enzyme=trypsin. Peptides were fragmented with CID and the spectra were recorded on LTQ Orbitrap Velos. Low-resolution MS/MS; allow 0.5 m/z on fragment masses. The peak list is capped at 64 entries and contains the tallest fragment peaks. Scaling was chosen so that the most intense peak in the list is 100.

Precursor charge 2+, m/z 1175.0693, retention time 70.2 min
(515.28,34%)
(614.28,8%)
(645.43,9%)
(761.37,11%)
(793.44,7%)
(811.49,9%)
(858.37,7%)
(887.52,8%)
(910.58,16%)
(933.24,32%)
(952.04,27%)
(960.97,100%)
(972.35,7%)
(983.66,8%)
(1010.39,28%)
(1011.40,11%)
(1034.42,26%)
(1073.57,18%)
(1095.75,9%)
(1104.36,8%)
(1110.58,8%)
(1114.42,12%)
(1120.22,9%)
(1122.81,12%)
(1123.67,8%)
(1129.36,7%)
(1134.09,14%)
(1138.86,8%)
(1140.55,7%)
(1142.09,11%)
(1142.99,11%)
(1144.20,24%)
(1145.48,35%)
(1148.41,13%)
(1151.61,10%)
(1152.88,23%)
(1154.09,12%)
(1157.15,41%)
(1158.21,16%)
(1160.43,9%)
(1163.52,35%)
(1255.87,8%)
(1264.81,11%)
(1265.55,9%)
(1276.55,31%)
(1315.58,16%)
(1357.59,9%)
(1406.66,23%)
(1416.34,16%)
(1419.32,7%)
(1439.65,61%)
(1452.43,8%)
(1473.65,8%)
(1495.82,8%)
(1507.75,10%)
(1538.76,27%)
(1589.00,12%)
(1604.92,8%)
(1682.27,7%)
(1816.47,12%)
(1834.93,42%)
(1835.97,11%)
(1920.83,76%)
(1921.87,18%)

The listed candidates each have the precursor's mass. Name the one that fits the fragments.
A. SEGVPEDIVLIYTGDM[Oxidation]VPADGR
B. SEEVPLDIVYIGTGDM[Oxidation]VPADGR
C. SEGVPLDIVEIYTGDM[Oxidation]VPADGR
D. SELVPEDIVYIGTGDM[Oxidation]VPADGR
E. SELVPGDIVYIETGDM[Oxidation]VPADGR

Candidate E.

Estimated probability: 0.99
Marked peaks: 515.28 y5, 614.28 y6, 761.37 y7, 793.44 b8-H2O, 811.49 b8, 858.37 y8-H2O, 910.58 b9, 933.24 y9, 952.04 y18-H2O++, 960.97 y18++, 1010.39 y19++, 1034.42 y10, 1073.57 b10, 1163.52 y11, 1276.55 y12, 1315.58 b12, 1439.65 y13, 1473.65 b14, 1538.76 y14, 1834.93 b17, 1835.97 b17 isotope, 1920.83 y18, 1921.87 y18 isotope